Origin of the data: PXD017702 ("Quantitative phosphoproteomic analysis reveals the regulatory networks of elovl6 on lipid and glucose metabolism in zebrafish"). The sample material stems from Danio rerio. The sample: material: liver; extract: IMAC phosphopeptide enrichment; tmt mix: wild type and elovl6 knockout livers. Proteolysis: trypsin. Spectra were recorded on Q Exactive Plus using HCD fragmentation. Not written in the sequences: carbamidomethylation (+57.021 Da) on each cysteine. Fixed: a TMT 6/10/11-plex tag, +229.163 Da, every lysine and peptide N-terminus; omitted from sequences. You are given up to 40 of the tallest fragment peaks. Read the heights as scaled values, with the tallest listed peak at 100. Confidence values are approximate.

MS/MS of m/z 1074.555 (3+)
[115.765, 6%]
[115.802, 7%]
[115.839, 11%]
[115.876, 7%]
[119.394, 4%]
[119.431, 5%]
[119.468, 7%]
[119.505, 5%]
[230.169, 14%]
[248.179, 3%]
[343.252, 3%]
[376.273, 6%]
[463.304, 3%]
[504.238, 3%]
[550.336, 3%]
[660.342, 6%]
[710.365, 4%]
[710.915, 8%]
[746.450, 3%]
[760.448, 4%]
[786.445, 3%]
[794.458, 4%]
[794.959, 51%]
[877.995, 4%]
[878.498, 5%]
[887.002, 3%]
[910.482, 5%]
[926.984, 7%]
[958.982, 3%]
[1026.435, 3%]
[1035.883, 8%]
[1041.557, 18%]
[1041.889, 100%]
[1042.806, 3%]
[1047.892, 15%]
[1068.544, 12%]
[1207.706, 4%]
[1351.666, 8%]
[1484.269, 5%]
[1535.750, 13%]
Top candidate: IKYNTEGRVS(+79.97)PSPSQESLCSSK
Posterior probability: 99%
Mods: phosphorylation on S10
Formula: C126[13C]12H229N33[15N]3O47PS
Calculated monoisotopic mass: 3220.6408 Da
Share of listed intensity explained: 65%
Backbone bonds with an ion: 11 of 21
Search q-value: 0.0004
Taxon: Danio rerio
Precursor neutral mass: 3220.643 Da
Annotation:
mz,ion
230.17,whole tag
343.25,b1
376.27,y1
463.30,y2
550.34,y3
710.37,y4
710.92,b8++
760.45,b9++
794.96,b10-H3PO4++
887.00,b12-H3PO4++
910.48,y6
926.98,b12-H2O++
958.98,y16-H3PO4++
1041.89,prec-H3PO4+++
1068.54,prec-H2O+++
1207.71,b6
1351.67,y10
1535.75,y12